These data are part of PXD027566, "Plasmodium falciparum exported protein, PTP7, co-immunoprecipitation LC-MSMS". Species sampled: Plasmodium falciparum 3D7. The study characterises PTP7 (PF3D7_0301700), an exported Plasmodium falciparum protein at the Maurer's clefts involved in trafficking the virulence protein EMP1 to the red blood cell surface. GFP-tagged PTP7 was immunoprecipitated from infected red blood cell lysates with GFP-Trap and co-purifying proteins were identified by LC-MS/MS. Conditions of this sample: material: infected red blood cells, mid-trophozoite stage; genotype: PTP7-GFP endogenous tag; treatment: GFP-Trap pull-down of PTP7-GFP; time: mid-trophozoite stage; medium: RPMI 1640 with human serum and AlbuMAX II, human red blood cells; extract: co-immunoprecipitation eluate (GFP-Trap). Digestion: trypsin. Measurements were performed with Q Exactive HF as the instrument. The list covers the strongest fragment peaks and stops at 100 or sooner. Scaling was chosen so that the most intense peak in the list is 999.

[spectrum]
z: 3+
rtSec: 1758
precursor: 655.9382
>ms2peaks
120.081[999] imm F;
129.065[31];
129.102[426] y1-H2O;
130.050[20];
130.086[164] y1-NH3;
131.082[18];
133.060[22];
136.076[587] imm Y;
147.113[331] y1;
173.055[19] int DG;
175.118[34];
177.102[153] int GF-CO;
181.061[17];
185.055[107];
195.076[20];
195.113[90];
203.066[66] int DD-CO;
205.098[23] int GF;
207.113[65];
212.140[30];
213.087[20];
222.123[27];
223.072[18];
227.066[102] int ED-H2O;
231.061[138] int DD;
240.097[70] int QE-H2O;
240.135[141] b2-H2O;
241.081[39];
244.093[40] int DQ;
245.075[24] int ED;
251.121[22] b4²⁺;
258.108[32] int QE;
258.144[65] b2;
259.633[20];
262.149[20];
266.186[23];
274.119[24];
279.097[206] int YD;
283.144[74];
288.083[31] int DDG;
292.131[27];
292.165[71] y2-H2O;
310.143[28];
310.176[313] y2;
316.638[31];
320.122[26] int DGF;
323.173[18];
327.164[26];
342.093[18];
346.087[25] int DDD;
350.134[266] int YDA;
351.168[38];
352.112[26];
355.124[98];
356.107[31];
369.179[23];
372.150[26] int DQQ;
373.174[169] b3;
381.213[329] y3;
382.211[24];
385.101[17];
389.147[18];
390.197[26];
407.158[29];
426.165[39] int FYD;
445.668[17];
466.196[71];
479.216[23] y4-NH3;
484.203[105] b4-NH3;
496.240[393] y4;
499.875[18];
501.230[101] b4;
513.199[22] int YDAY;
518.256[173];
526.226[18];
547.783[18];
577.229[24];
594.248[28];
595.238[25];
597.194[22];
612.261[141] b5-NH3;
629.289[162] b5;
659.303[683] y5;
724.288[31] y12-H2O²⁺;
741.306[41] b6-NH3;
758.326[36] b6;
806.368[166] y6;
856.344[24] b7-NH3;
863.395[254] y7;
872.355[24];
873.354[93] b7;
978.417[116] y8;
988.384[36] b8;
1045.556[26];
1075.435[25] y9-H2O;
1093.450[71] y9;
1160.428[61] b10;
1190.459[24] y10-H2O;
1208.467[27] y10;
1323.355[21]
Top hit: KEDQQEDDDGFYDAYK
Match confidence: very strong
Calculated monoisotopic mass: 1964.7912 Da
Error: +0.8 ppm
Matched intensity: 82%
Backbone bonds with an ion: 14 of 15
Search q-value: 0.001
Protein: Translocon component PTEX150 (PF3D7_1436300, Q8ILA1)
Location: 757-772
Taxon: Plasmodium falciparum
Observed mass: 1964.793 Da